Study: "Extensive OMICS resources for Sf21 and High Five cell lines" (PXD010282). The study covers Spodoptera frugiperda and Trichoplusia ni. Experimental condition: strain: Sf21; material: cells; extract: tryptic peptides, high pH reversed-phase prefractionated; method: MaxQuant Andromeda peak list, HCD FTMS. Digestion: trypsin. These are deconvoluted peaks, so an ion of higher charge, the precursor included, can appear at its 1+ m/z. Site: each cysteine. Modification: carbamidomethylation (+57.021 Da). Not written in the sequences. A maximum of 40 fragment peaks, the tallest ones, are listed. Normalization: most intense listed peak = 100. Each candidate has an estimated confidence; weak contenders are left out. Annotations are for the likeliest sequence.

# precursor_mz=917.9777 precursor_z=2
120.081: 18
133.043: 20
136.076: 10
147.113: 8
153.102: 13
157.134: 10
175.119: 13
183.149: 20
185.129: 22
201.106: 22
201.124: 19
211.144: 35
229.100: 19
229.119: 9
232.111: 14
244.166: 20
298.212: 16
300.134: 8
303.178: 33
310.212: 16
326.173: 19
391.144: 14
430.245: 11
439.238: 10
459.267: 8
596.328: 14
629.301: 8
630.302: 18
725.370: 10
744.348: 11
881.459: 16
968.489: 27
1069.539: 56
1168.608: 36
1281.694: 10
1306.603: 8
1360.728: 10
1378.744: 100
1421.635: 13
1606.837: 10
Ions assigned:
175.119 → y1
183.149 → internal-IP-CO
201.106 → internal-PM-CO
201.124 → a2
211.144 → internal-IP
229.100 → internal-PM
229.119 → b2
310.212 → internal-PLV
326.173 → b3
439.238 → internal-IPMP
459.267 → y4
596.328 → y5
725.370 → y6
881.459 → y8
968.489 → y9
1069.539 → y10
1168.608 → y11
1281.694 → y12
1360.728 → y13-H2O
1378.744 → y13
1606.837 → y15
Top hit: DIPMPLVTSGVEHGNLR, probability 99%
Chemical formula: C79H131N23O25S; Calculated mass: 1833.9407 Da; Error: +0.1 ppm; Bonds covered: 12 of 16